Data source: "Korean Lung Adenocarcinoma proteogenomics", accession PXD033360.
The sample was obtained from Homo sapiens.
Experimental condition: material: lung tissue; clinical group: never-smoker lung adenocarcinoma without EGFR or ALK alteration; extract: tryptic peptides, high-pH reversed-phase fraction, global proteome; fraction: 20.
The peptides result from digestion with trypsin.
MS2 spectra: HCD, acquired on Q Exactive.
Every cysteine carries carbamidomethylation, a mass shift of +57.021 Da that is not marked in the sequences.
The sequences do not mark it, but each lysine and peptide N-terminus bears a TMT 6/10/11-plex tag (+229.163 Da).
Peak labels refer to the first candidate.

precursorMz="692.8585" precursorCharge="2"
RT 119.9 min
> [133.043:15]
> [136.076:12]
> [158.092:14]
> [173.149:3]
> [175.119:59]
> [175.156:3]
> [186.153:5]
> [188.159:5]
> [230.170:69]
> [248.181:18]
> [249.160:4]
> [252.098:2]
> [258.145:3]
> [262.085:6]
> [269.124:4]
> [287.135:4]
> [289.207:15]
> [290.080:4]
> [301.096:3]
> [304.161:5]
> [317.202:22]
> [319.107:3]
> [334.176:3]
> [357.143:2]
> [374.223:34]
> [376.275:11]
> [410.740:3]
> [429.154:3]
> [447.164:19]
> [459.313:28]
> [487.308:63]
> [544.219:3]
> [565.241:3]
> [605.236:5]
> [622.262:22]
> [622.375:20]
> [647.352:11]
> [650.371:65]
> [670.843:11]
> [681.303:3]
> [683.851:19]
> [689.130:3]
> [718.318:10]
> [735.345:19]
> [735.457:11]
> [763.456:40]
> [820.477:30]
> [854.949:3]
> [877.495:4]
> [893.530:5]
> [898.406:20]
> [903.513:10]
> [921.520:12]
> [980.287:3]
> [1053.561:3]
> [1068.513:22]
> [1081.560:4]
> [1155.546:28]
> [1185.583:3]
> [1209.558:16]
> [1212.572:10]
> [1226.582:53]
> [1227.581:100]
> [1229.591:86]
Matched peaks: 175.119 -> y1; 304.161 -> y2; 565.241 -> y4; 622.262 -> y5; 735.345 -> y6; 898.406 -> y7; 1068.513 -> y9; 317.202 -> b1; 374.223 -> b2; 487.308 -> b3; 650.371 -> b4; 763.456 -> b5; 820.477 -> b6; 921.520 -> b7; 1081.560 -> b8; 158.092 -> y1-NH3; 287.135 -> y2-NH3; 447.164 -> y3-NH3; 605.236 -> y5-NH3; 718.318 -> y6-NH3; 903.513 -> b7-H2O; 289.207 -> a1; 459.313 -> a3; 622.375 -> a4; 735.457 -> a5; 893.530 -> a7; 1053.561 -> a8; 683.851 -> precursor-H2O 2+; 262.085 -> TC internal; 290.080 -> CE internal; 301.096 -> GTC-H2O internal; 319.107 -> GTC internal; 334.176 -> GLY internal; 133.043 -> imm(C(cam)); 136.076 -> imm(Y); 230.170 -> tag ion
Peptide candidates: {"SGLYLGTCER": 0.99}
PTMs: only the fixed ones
Theoretical neutral mass: 1383.7019 Da
Mass error: +0.4 ppm
From protein: Basement membrane-specific heparan sulfate proteoglycan core protein (HSPG2, P98160)
Protein's organism: Homo sapiens
Termini: one end was not made by the enzyme